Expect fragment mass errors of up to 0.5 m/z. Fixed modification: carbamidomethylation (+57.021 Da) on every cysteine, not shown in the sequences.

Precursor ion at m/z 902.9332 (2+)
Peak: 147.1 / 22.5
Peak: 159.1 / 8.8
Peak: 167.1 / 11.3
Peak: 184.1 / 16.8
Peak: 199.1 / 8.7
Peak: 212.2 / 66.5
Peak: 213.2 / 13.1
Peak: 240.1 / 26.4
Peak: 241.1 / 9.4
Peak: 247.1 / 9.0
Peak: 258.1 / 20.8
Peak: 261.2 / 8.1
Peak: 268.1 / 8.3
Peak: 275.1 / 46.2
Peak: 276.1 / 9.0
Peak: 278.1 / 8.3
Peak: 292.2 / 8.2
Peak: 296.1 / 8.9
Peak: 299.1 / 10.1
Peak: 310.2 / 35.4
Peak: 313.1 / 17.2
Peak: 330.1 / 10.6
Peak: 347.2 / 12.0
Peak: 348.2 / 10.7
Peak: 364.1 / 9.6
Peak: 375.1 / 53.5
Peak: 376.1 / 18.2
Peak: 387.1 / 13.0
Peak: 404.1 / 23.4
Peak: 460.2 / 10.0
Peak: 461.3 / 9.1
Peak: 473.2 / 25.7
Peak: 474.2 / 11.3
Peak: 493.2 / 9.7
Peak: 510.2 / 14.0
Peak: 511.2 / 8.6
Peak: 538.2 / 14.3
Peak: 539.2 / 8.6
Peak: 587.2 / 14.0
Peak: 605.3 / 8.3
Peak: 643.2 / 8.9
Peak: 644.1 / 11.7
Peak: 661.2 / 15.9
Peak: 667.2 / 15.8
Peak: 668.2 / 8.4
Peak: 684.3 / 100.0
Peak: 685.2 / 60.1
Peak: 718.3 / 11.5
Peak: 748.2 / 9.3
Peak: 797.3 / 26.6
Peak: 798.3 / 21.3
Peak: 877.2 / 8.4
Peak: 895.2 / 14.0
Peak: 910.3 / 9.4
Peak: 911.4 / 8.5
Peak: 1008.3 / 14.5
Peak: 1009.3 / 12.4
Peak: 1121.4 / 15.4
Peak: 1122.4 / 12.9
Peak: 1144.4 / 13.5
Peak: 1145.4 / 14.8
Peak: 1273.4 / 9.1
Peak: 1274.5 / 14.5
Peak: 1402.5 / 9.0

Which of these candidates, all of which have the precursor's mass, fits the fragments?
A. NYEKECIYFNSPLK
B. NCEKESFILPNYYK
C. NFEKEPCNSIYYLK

Which one? B, NCEKESFILPNYYK.

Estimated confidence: 99%
Peaks accounted for: 147.1 y1, 247.1 a2, 258.1 b2-NH3, 275.1 b2, 292.2 y2-H2O, 310.2 y2, 387.1 b3-NH3, 404.1 b3, 473.2 y3, 474.2 y3+i, 587.2 y4, 643.2 b5-H2O, 644.1 b5-NH3, 661.2 b5, 684.3 y5, 748.2 b6, 797.3 y6, 877.2 b7-H2O, 895.2 b7, 910.3 y7, 1008.3 b8, 1121.4 b9, 1122.4 b9+i, 1144.4 y9, 1273.4 y10